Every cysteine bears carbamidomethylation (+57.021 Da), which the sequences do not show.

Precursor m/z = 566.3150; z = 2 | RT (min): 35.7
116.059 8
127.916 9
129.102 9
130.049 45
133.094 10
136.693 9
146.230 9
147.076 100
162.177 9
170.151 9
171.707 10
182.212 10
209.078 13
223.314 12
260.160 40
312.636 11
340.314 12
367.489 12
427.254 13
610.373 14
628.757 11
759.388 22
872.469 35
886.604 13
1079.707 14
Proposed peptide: SETKIEAILQ
Probability correct: 90%
Mods: none; Monoisotopic mass: 1130.6183 Da; Precursor mass error: -2.5 ppm; Explained intensity: 56%; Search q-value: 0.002; Protein match: Uncharacterized protein (Fjoh_2155, A5FHY5); Residues: 140-149; Neutral mass: 1130.615 Da; Residues whose order the peaks leave open: S1-A7
Annotation: [(147.076, "y1"), (260.160, "y2"), (759.388, "b7"), (872.469, "b8"), (130.049, "y1-NH3"), (427.254, "y4-NH3")]

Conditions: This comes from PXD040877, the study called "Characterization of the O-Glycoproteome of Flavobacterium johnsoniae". Source organism: Flavobacterium johnsoniae UW101. Sample conditions: strain: UW101; extract: SDS-PAGE gel bands, trypsin digest. Cleavage enzyme: trypsin. Spectra were acquired on Orbitrap Fusion Lumos.